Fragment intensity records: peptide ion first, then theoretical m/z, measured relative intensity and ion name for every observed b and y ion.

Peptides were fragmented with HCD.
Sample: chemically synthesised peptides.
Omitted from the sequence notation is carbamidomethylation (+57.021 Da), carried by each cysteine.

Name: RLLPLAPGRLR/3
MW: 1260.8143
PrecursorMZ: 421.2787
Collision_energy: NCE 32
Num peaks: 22
175.119 160 y1
240.668 170 b4 2+
270.192 50 b2
288.203 40 y2
299.693 490 y5 2+
332.729 10 b6 2+
335.211 120 y6 2+
383.277 999 b3
391.753 20 y7 2+
440.280 390 y8 2+
480.329 20 b4
487.817 170 b9 2+
496.822 250 y9 2+
501.326 60 y4
544.359 30 b10 2+
553.364 280 y10 2+
593.413 579 b5
598.378 529 y5
664.450 280 b6
669.415 140 y6
782.500 40 y7
879.552 90 y8

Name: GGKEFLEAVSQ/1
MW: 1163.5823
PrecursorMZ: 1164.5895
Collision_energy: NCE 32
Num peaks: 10
147.076 50 y1
234.108 170 y2
243.145 200 b3
372.188 589 b4
519.256 839 b5
632.340 929 b6
761.383 629 b7
832.420 939 b8
931.488 999 b9
1018.520 240 b10

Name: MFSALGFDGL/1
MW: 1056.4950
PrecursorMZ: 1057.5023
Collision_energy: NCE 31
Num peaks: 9
189.123 288 y2
279.116 999 b2
304.150 559 y3
366.148 982 b3
437.185 660 b4
508.240 491 y5
607.291 271 b6
621.324 626 y6
692.361 356 y7

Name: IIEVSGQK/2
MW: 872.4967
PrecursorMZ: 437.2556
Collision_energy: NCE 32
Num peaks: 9
147.113 60 y1
227.175 210 b2
275.171 60 y2
332.193 170 y3
356.218 40 b3
419.225 410 y4
518.293 290 y5
647.336 999 y6
760.420 330 y7

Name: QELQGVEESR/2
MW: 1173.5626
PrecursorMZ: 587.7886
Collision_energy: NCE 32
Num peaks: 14
175.119 60 y1
258.108 240 b2
262.151 260 y2
371.193 170 b3
391.194 140 y3
402.696 30 y7 2+
459.238 10 y8 2+
499.251 10 b4
520.236 360 y4
619.305 130 y5
676.326 999 y6
804.385 400 y7
917.469 500 y8
1046.511 70 y9

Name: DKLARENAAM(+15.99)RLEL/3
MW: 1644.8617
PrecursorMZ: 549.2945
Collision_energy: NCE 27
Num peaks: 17
132.102 40 y1
244.129 130 b2
357.213 80 b3
374.705 10 y6 2+
414.222 20 b7 2+
449.741 30 b8 2+
467.245 20 y8 2+
485.259 20 b9 2+
609.817 40 y10 2+
636.828 30 b11 2+
645.335 430 y11 2+
677.365 60 y5
693.370 30 b12 2+
701.877 999 y12 2+
748.402 60 y6
757.891 70 b13 2+
819.439 10 y7

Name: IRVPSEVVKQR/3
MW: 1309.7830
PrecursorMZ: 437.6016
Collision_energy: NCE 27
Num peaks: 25
175.119 90 y1
216.140 70 y3 2+
233.660 20 b4 2+
265.674 190 y4 2+
270.192 30 b2
277.176 20 b5 2+
303.178 210 y2
315.208 190 y5 2+
341.698 90 b6 2+
369.261 110 b3
379.730 30 y6 2+
391.232 50 b7 2+
431.272 799 y3
471.772 60 y8 2+
521.306 50 y9 2+
530.341 749 y4
553.346 160 b5
568.843 20 b10 2+
599.357 20 y10 2+
629.409 210 y5
682.388 999 b6
758.452 50 y6
781.457 420 b7
845.484 20 y7
880.525 110 b8

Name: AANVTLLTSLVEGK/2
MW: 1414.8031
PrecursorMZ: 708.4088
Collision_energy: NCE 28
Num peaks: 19
143.081 70 b2
147.113 90 y1
204.134 110 y2
257.124 500 b3
333.177 140 y3
356.193 220 b4
432.245 80 y4
457.241 130 b5
545.329 60 y5
570.325 150 b6
632.361 210 y6
683.409 90 b7
733.409 460 y7
784.456 40 b8
846.493 669 y8
959.577 470 y9
1060.625 999 y10
1159.693 110 y11
1273.736 20 y12

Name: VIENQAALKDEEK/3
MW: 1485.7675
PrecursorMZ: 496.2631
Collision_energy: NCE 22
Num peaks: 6
213.160 190 b2
276.155 20 y2
516.272 10 y9 2+
573.293 80 y10 2+
637.815 999 y11 2+
694.357 190 y12 2+

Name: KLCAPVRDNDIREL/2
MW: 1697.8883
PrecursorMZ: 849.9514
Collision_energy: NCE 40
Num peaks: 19
132.102 20 y1
242.186 40 b2
402.217 30 b3
417.246 410 y3
473.254 50 b4
530.330 999 y4
585.290 50 b10 2+
613.828 30 y10 2+
645.357 20 y5
649.347 20 y11 2+
669.375 20 b6
719.883 50 b12 2+
759.400 100 y6
784.404 20 b13 2+
825.476 40 b7
874.427 40 y7
940.503 80 b8
1054.546 30 b9
1169.573 410 b10